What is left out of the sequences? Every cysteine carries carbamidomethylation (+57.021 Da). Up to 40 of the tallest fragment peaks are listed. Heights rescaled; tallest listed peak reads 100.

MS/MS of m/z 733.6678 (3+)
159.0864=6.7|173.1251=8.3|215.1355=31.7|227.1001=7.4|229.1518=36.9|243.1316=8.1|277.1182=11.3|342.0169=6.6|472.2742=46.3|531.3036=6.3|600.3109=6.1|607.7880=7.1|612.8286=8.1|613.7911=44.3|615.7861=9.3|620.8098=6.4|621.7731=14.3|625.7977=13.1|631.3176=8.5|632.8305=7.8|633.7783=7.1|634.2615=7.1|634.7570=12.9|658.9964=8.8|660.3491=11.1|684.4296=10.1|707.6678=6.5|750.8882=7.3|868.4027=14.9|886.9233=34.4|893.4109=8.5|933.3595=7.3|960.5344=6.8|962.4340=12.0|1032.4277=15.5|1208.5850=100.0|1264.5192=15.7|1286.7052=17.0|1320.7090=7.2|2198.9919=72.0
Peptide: TSDEHEAYVWLNYDESLK
ID confidence: 0.60
Alternative assignments: -
Observed mass: 2197.982 Da
What each peak is: 868.40 = y7+, 933.36 = b8+, 1032.43 = b9+, 2198.99 = prec+

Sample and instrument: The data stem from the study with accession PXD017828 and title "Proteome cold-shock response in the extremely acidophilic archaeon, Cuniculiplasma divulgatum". The sample material stems from Cuniculiplasma divulgatum. Recorded for this sample: strain: S5 (JCM 30642T); material: cells; medium: modified DSMZ medium 88. The peptides come from proteins digested with trypsin.